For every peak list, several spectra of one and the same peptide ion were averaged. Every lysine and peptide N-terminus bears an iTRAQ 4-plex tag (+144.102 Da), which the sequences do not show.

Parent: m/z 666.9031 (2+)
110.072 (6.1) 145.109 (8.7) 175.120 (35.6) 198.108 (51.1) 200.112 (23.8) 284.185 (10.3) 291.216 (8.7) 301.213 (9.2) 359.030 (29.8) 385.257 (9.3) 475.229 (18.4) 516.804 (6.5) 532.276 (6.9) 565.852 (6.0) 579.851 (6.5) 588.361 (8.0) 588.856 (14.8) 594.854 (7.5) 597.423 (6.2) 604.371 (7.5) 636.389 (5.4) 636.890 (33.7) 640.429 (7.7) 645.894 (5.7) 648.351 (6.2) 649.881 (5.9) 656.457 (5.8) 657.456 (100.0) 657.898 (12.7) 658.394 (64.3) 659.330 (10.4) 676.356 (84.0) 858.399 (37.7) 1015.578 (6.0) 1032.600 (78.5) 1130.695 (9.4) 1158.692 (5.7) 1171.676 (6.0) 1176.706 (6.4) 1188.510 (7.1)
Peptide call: RPYDKPLR (prob. 0.98)
PTMs: only the fixed ones; Formula: C55[13C]6H101N17[15N]2O14; Explained intensity: 59%; Order not fixed by the main ion series: P2-D4, P6-L7
Ion assignments:
657.46,y(4)
676.36,b(4)
1032.60,y(7)
658.39,precursor-NH3++
175.12,y(1)
657.90,precursor-H2O++
659.33,b(4)-NH3
1130.70,a(7)
385.26,y(3)
301.21,b(1)
145.11,cleaved tag
640.43,y(4)-NH3
516.80,y(7)++
579.85,b(7)++
648.35,PYDK internal
1015.58,y(7)-NH3
1158.69,b(7)

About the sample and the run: organism=Plasmodium falciparum. Fragmentation = HCD.